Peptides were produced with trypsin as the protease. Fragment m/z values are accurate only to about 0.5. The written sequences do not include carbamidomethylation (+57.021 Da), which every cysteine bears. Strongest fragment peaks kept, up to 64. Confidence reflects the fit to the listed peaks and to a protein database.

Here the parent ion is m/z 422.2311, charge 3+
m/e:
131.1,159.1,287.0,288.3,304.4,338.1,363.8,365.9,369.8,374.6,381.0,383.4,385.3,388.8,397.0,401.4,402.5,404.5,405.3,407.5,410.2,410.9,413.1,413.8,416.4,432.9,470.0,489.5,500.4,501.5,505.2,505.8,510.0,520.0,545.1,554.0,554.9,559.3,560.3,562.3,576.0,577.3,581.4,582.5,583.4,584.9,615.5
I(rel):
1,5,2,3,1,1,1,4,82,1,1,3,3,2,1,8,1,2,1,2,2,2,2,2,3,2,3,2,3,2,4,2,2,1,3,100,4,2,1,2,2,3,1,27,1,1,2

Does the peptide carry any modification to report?
No.

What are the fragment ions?
mz,ion
288.3,y(2)
500.4,y(4)
470.0,y(7)²⁺
554.0,y(9)²⁺
369.8,y(9)³⁺
582.5,y(10)²⁺
401.4,y(3) or y(6)²⁺

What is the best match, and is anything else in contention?
TGPAHWDVLLR 99%

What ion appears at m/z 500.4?
m/z 500.4 is y(4): the last 4 residues (VLLR), charge 1+.